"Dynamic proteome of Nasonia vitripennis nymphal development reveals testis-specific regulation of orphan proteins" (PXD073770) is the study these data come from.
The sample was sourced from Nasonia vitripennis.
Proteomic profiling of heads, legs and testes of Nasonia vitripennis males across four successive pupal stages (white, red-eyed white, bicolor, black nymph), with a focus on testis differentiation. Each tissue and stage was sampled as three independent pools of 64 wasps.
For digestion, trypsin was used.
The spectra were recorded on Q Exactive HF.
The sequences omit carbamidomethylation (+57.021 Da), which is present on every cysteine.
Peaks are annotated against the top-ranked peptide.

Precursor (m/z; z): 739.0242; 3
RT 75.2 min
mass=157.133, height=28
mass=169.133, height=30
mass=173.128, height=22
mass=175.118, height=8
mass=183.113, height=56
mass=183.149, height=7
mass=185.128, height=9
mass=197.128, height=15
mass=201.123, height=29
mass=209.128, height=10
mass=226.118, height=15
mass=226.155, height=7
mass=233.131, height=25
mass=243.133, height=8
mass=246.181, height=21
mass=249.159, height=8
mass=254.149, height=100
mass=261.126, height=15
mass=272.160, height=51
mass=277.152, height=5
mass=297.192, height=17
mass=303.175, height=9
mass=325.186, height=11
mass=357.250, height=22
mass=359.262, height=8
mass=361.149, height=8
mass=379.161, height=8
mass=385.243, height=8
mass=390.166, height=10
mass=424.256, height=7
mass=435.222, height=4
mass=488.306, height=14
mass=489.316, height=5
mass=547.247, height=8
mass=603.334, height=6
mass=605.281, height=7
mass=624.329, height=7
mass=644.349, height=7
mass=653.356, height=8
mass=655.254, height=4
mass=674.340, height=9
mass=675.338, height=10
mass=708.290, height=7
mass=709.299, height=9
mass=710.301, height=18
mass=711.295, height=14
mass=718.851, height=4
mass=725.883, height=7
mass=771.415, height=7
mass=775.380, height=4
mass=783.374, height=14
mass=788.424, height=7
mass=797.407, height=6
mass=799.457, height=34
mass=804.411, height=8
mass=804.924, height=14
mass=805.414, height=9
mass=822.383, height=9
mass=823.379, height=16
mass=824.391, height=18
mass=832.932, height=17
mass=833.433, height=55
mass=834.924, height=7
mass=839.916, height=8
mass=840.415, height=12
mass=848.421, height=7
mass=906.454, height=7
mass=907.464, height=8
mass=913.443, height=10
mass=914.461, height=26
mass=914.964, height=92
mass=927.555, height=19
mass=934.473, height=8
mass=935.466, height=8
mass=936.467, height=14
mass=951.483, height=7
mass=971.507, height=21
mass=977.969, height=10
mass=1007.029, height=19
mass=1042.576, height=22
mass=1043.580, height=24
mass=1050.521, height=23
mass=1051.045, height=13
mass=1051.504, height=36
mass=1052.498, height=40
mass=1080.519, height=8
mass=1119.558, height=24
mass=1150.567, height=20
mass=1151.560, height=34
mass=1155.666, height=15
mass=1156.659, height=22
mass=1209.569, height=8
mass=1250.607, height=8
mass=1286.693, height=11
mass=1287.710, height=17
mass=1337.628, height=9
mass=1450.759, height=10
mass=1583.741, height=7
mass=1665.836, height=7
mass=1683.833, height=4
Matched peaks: 175.118 [y1]; 197.128 [b2-CH4SO]; 233.131 [a2]; 261.126 [b2]; 303.175 [y2]; 390.166 [b3]; 547.247 [y4]; 605.281 [y9²⁺]; 675.338 [y5]; 718.851 [y11²⁺]; 783.374 [y12²⁺]; 788.424 [y6]; 839.916 [y13²⁺]; 840.415 [y13²⁺ M+1]; 913.443 [y14²⁺]; 934.473 [y7-NH3]; 951.483 [y7]; 977.969 [y15²⁺]; 1080.519 [y8]; 1209.569 [y9]; 1337.628 [y10]
Matches:
#1 M(+15.99)LEFLEVQEEYIKDEQR (90%)
Modifications: oxidation on M1 | Molecular formula: C97H151N23O34S | Theoretical neutral mass: 2214.0515 Da | Precursor error: -0.3 ppm | Explained intensity: 13% | Backbone bonds with an ion: 14 of 16 | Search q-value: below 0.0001 | Protein: 26S proteasome regulatory subunit 6B (100115297, A0A7M7G292) | Location: 47-63 | Observed mass: 2214.051 Da
Probably mixed in: LSAIYGGTYMLDKPVDEIVK, 3+, precursor 738.06. Ions: 201.123 [b2]; 246.181 [y2]; 272.160 [b3]; 359.262 [y3]; 385.243 [b4]; 488.306 [y4]; 603.334 [y5]; 799.457 [y7]; 1042.576 [y9]; 1286.693 [y11]